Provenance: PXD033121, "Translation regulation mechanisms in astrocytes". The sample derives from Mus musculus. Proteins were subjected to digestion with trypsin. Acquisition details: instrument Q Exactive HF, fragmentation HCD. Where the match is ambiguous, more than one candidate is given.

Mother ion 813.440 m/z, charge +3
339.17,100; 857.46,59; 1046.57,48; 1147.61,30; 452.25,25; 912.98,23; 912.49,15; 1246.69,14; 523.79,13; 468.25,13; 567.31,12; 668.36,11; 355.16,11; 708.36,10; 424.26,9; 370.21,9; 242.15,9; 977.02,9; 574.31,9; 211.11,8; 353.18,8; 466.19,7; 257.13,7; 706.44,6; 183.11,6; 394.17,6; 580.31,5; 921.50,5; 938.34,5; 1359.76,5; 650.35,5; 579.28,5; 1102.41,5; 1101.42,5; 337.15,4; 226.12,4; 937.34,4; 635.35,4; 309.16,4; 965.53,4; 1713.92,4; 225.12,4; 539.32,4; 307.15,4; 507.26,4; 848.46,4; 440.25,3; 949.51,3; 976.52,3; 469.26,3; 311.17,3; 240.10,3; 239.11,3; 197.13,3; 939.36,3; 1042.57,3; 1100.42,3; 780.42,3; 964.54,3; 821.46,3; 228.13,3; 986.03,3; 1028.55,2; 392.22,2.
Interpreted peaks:
307.15,y2
394.17,y3
507.26,y4
635.35,y5
821.46,y7
949.51,y9
1046.57,y10
523.79,y10²⁺
211.11,b2
339.17,b3
452.25,b4
580.31,b5
708.36,b6
1028.55,y10-H2O
1713.92,y17-NH3
857.46,y17-NH3²⁺
921.50,y18-NH3²⁺
183.11,a2
311.17,a3
424.26,a4
226.12,internal-PGA
228.13,internal-VQ
242.15,internal-QL
257.13,internal-QQ
370.21,internal-QLQ
ID: [Gln->pyro-Glu]-QVQLQQSGAELVKPGASVKLSC[Carbamidomethyl]K
Confidence: 75%
Could also be: [Gln->pyro-Glu]-QVQLQQSGAELVKPGASVKISC[Carbamidomethyl]K (prob. 25%)
Precursor neutral mass: 2437.298 Da